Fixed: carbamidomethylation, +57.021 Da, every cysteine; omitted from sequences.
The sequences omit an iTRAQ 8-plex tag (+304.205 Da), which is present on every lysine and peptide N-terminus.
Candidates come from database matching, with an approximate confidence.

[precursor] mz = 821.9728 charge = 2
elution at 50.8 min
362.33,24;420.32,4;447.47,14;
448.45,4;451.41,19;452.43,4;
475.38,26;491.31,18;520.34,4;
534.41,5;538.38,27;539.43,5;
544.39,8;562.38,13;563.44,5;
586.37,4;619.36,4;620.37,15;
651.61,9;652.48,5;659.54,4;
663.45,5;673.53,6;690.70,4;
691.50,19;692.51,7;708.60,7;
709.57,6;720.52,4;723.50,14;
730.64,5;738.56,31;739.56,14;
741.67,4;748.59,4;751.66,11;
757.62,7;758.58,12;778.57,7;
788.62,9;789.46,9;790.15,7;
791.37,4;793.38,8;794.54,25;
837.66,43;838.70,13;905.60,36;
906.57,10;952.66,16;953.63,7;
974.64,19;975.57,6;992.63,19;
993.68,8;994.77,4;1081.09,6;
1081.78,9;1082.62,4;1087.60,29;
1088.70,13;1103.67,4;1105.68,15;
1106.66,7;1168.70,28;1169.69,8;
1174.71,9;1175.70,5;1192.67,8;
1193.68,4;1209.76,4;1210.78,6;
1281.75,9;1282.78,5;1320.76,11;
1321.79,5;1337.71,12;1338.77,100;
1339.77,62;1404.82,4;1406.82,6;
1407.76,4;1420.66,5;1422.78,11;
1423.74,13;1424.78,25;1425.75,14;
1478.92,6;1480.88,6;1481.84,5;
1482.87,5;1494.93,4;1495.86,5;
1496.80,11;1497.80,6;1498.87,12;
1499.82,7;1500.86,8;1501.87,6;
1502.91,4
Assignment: GLSEDVSISK, almost certain, 99%
Modifications: only the fixed ones
Chemical formula: C57[13C]14H123N17[15N]2O24
Error: -5.4 ppm
Protein match: 116 kDa U5 small nuclear ribonucleoprotein component (Eftud2, F1LM66)
Protein positions: 939-948
Precursor neutral mass: 1641.931 Da
Residues whose order the peaks leave open: none
What each peak is: y1 (451.41) | y2 (538.38) | y3 (651.61) | y4 (738.56) | y5 (837.66) | y6 (952.66) | y7 (1081.78) | y8 (1168.70) | y9 (1281.75) | b1 (362.33) | b2 (475.38) | b3 (562.38) | b4 (691.50) | b6 (905.60) | b7 (992.63) | b8 (1105.68) | b9 (1192.67) | y2-H2O (520.34) | y4-H2O (720.52) | b3-H2O (544.39) | b4-H2O (673.53) | b7-H2O (974.64) | b8-H2O (1087.60) | b9-H2O (1174.71) | a2 (447.47) | a3 (534.41) | a4 (663.45) | y1+i (452.43) | y2+i (539.43) | b3+i (563.44) | y3+i (652.48) | b4+i (692.51) | y4+i (739.56) | y5+i (838.70) | b6+i (906.57) | y6+i (953.63) | b7-H2O+i (975.57) | b7+i (993.68) | y7+i (1082.62) | b8-H2O+i (1088.70) | b8+i (1106.66) | y8+i (1169.69) | b9-H2O+i (1175.70) | b9+i (1193.68) | y9+i (1282.78)

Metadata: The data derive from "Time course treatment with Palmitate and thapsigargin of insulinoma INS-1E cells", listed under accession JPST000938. The sample was taken from Rattus rattus. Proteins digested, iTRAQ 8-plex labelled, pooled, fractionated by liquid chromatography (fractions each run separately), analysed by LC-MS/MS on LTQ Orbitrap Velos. The sample: material: INS-1E insulinoma cells; strain: INS-1E. The peptides come from proteins digested with trypsin. Instrument used: LTQ Orbitrap Velos. Fragmentation used: CID. Expect fragment mass errors of up to 0.5 m/z.